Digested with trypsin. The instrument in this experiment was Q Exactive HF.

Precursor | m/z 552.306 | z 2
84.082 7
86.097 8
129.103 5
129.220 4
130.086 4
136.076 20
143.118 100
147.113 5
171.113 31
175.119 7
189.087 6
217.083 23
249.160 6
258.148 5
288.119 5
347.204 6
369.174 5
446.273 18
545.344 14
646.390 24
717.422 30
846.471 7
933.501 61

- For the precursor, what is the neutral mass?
  1102.597 Da, i.e. (m/z − 1.00728) × 2.

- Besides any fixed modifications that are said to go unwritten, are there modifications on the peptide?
  The answer is no.

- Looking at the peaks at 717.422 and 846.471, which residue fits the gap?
  The gap is 129.049, which matches glutamate (E), residue mass 129.043.

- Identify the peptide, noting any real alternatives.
    AVSEATVVATR | confident, 99%

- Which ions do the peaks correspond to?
    143.118 a2
  933.501 y9
  171.113 b2
  717.422 y7
  646.390 y6
  217.083 SE internal
  446.273 y4
  545.344 y5
  175.119 y1
  846.471 y8
  347.204 y3
  189.087 SE-28 internal
  369.174 b4-18
  288.119 SEA internal
  258.148 b3

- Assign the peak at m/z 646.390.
  The identity of the m/z 646.390 peak is y6: the last 6 residues (TVVATR), charge 1+.

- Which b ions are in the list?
  b2 and b3.

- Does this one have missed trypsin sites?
  No, none.